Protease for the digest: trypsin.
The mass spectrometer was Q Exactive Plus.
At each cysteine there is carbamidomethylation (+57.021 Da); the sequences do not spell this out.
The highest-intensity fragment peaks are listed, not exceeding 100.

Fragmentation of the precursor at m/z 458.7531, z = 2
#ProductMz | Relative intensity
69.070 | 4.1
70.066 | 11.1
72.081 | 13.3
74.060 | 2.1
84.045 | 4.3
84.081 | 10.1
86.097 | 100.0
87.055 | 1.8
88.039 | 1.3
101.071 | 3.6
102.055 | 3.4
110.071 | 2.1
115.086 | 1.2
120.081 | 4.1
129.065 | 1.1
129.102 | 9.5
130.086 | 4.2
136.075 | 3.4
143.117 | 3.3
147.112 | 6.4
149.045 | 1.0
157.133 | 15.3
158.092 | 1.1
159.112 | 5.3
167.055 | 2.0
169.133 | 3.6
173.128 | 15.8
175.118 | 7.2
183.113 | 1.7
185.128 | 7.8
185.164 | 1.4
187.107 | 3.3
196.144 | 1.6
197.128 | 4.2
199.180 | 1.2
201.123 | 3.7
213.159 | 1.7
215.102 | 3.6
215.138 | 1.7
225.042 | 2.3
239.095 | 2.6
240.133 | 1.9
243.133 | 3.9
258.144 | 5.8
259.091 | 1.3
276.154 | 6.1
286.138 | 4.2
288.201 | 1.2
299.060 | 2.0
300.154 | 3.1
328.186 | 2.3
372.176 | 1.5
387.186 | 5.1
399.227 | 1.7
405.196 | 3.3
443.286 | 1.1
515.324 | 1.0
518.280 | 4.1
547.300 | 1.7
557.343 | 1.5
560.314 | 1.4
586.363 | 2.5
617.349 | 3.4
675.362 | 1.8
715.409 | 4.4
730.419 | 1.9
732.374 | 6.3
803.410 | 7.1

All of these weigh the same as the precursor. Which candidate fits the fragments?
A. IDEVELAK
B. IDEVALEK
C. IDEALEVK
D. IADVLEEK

IADVLEEK, labeled D.

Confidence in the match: 0.99
Peak labels:
72.081 → V immonium
84.045 → E-H2O immonium
84.081 → K-NH3 immonium
86.097 → L/I immonium
88.039 → D immonium
102.055 → E immonium
129.102 → y1-H2O
130.086 → y1-NH3
147.112 → y1
157.133 → a2
185.128 → b2
185.164 → internal-VL-CO
187.107 → internal-DV-CO
213.159 → internal-VL
215.102 → internal-DV
215.138 → internal-LE-CO
243.133 → internal-LE
258.144 → y2-H2O
259.091 → internal-EE
276.154 → y2
286.138 → internal-ADV
300.154 → b3
328.186 → internal-DVL
372.176 → internal-LEE
387.186 → y3-H2O
399.227 → b4
405.196 → y3
518.280 → y4
617.349 → y5
732.374 → y6
803.410 → y7